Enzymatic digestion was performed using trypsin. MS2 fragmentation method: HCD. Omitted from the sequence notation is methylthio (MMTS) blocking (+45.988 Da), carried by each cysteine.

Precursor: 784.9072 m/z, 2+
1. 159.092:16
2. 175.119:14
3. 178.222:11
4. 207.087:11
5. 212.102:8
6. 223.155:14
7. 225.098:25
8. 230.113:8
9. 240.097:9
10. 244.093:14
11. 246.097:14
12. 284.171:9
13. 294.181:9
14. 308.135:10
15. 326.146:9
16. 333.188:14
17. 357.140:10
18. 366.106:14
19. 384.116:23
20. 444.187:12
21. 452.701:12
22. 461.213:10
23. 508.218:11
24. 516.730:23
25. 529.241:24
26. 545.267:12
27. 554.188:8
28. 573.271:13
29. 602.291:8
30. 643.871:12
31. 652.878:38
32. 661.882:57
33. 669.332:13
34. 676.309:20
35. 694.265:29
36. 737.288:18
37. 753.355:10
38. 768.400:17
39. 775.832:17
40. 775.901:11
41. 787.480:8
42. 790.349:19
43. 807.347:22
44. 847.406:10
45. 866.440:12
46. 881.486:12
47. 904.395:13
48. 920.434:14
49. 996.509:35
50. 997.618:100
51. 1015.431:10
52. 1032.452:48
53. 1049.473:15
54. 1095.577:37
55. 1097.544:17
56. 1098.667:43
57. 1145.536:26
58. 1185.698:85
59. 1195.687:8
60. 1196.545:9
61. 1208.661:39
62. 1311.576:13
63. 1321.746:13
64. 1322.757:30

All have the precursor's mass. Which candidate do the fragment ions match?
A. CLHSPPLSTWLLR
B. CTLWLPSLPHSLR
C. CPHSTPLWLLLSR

Answer C: CPHSTPLWLLLSR.

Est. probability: 0.99
Annotated peaks:
* 159.092 = immonium W
* 175.119 = y1
* 308.135 = int(HST-H2O)
* 326.146 = int(HST)
* 366.106 = b3-H2O
* 384.116 = b3
* 554.188 = b5-H2O
* 652.878 = y11-H2O 2+
* 661.882 = y11 2+
* 775.901 = precursor-H2O 2+
* 787.480 = y6
* 997.618 = y8
* 1098.667 = y9
* 1185.698 = y10
* 1322.757 = y11
Probable second peptide in the scan: HIDYFNNQIIVDLVEQQHK (3+), giving y2 284.171, b4 529.241, y5 669.332, b5 676.309, y6 768.400, b6 790.349, y7 881.486, b7 904.395, y8 996.509, b8 1032.452, y9 1095.577, b9 1145.536, y10 1208.661, y11 1321.746